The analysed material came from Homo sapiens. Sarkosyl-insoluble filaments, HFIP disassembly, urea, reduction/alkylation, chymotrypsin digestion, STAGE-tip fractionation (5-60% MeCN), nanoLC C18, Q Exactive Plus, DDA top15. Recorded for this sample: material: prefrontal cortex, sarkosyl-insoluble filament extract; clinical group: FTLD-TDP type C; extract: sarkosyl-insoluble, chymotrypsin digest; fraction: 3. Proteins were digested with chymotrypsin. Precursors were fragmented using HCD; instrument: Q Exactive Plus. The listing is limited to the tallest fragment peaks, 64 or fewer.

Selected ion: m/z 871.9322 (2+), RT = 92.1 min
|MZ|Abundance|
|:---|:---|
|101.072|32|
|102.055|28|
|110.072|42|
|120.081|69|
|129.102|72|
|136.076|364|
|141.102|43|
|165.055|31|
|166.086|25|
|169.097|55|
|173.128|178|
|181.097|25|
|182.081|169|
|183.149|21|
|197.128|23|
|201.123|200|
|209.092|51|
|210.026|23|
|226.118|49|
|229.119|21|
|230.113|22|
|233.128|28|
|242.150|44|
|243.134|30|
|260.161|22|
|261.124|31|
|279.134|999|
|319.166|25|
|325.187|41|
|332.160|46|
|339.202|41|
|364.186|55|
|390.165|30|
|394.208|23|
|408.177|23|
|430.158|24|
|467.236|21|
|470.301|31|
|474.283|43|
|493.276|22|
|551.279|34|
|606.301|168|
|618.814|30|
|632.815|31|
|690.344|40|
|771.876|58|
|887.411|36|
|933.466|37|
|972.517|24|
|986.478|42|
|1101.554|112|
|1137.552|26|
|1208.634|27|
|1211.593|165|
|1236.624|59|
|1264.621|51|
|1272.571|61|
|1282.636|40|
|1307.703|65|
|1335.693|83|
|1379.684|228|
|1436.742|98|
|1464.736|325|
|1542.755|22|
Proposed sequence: none found
Neutral mass: 1741.850 Da